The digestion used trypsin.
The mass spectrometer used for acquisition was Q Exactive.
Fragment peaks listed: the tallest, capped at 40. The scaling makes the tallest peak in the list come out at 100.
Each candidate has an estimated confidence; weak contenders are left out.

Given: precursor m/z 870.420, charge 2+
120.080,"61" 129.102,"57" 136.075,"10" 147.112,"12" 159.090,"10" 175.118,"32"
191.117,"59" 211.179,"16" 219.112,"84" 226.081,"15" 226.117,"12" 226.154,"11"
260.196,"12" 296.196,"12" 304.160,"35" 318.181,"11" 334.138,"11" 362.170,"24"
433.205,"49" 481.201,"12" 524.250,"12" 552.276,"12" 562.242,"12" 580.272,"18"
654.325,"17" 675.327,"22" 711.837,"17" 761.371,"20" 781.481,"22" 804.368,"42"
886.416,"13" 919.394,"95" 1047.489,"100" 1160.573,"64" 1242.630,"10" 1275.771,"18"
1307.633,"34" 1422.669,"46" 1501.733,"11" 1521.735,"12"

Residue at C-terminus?
Arginine, symbol R.

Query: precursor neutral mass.
1738.825 Da, calculated as (m/z − 1.00728) × 2.

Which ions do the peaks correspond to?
{"y1": 175.12, "y2": 304.16, "y4": 562.24, "y5": 675.33, "y6": 804.37, "y7": 919.39, "y8": 1047.49, "y8(2+)": 524.25, "y9": 1160.57, "y11": 1422.67, "y11(2+)": 711.84, "y12": 1521.74, "y12(2+)": 761.37, "b2": 219.11, "b3": 318.18, "b4": 433.21, "b5": 580.27, "b11": 1307.63, "b11(2+)": 654.33, "a2": 191.12, "a5": 552.28, "internal FVD": 362.17, "Imm-F": 120.08}

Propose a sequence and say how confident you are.
AFVDFLKDEIEEER
Certainty: 90%

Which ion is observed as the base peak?
That peak, m/z 1047.489, is y8: the last 8 residues (KDEIEEER), charge 1+.

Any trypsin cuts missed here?
Yes, 1: after K7.

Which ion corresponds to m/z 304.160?
m/z 304.160 = y2; the last 2 residues (ER), charge 1+.

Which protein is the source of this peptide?
Complement component 1 Q subcomponent-binding protein, mitochondrial (C1QBP, H9FZ32, Macaca mulatta), residues 81 to 94; it is shared, with other genes numbering 1.